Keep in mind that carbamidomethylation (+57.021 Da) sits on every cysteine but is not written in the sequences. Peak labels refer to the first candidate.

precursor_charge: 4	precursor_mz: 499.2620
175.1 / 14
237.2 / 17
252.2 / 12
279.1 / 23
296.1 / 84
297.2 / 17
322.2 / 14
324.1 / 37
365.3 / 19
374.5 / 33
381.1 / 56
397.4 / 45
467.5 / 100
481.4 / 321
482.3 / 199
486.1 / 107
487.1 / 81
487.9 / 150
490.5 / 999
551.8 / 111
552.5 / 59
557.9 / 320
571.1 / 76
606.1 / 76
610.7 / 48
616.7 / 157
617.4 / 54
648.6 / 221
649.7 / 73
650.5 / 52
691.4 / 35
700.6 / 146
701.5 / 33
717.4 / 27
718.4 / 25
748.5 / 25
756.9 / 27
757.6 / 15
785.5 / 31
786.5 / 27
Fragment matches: 557.9 = y16³⁺, 700.6 = y13²⁺, 296.1 = a2, 571.1 = y10²⁺, 397.4 = y3, 324.1 = b2, 785.5 = y15²⁺, 756.9 = y14²⁺, 748.5 = y6
Candidates: {"CYTGLTSAHAALLTHHLK": "high, 99%"}
PTMs: only the fixed ones | Theoretical neutral mass: 1993.0204 Da | Error: -0.7 ppm | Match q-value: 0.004 | Observed mass: 1993.019 Da

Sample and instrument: The origin of the sample is Arabidopsis thaliana. enzyme=trypsin. Mass spectrometer used: LTQ Orbitrap Velos. Expect fragment mass errors of up to 0.5 m/z.